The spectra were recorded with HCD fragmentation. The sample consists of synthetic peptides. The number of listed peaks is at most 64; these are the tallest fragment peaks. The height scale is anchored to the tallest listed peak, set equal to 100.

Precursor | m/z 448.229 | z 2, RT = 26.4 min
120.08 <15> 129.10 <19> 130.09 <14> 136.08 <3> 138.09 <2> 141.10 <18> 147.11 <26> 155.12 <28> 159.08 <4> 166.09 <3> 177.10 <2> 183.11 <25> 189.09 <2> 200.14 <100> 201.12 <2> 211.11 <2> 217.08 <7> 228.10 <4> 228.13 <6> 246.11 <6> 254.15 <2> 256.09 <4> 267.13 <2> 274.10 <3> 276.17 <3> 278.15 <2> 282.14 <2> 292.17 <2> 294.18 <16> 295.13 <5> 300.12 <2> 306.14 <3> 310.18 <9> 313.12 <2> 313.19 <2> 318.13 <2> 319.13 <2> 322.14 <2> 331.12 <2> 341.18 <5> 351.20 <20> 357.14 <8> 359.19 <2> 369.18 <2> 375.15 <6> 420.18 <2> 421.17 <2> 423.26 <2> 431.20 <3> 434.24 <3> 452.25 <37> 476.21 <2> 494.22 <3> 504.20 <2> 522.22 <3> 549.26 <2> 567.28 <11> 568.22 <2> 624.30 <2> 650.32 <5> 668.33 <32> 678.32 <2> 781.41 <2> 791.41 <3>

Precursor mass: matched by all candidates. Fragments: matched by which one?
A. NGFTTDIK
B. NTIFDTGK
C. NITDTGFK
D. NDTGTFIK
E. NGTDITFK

C: NITDTGFK. Totals of matched b and y ions: 2 for A, 3 for B, 8 for C, 3 for D and 3 for E.

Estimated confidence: 99%
Peak identities: {"120.08": "imm(F)", "129.10": "y1-H2O+", "130.09": "y1-NH3+", "147.11": "y1+", "159.08": "internal TG", "189.09": "internal TD-CO", "200.14": "a2+", "211.11": "b2-NH3+", "217.08": "internal TD", "228.13": "b2+", "256.09": "internal DTG-H2O", "274.10": "internal DTG", "276.17": "y2-H2O+", "294.18": "y2+", "300.12": "internal TDT-H2O", "306.14": "internal TGF", "318.13": "internal TDT", "351.20": "y3+", "375.15": "internal TDTG", "421.17": "internal DTGF", "434.24": "y4-H2O+", "452.25": "y4+", "549.26": "y5-H2O+", "567.28": "y5+", "668.33": "y6+", "781.41": "y7+"}